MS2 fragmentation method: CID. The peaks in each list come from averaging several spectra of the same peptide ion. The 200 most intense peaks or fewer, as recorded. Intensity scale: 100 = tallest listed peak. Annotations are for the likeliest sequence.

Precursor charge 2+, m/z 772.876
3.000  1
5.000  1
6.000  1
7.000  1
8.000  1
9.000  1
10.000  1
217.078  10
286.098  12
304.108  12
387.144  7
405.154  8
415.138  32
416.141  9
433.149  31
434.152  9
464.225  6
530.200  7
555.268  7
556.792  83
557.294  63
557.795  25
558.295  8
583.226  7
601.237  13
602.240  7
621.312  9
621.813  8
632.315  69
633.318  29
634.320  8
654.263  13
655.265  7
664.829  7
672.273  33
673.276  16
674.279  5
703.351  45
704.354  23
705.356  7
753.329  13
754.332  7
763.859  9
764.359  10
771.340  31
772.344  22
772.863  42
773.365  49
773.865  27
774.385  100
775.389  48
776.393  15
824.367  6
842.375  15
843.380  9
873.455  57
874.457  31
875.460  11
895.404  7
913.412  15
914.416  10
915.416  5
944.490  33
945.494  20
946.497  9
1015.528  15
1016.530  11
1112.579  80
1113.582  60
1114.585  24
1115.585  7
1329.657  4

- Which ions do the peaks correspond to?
  y4 at 464.23 | y6 at 632.32 | y7 at 703.35 | y9 at 873.46 | y10 at 944.49 | y11 at 1015.53 | y12 at 1112.58 | y12^2+ at 556.79 | y13^2+ at 621.31 | y14^2+ at 664.83 | b2 at 217.08 | b3 at 304.11 | b4 at 433.15 | b5 at 530.20 | b6 at 601.24 | b7 at 672.27 | b9 at 842.38 | b10 at 913.41 | b3-H2O at 286.10 | b4-H2O at 415.14 | b6-H2O at 583.23 | b7-H2O at 654.26 | b8-H2O at 753.33 | b9-H2O at 824.37 | b10-H2O at 895.40 | a4 at 405.15 | p-H2O^2+ at 763.86 | p^2+ at 772.86 | b4-H2O isotope at 416.14 | b4 isotope at 434.15 | y12^2+ isotope at 557.29 | y12^2+ 2nd isotope at 557.80 | y12^2+ 3rd isotope at 558.30 | b6 isotope at 602.24 | y13^2+ isotope at 621.81 | y6 isotope at 633.32 | y6 2nd isotope at 634.32 | b7-H2O isotope at 655.27 | b7 isotope at 673.28 | b7 2nd isotope at 674.28 | y7 isotope at 704.35 | y7 2nd isotope at 705.36 | b8-H2O isotope at 754.33 | p-H2O^2+ isotope at 764.36 | p^2+ isotope at 773.37 | p^2+ 2nd isotope at 773.87 | b9 isotope at 843.38 | y9 isotope at 874.46 | y9 2nd isotope at 875.46 | b10 isotope at 914.42 | b10 2nd isotope at 915.42 | y10 isotope at 945.49 | y10 2nd isotope at 946.50 | y11 isotope at 1016.53 | y12 isotope at 1113.58 | y12 2nd isotope at 1114.59 | y12 3rd isotope at 1115.59

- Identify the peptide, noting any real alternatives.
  {"SESEPAAVAAPASETK": "near certain, 99%"}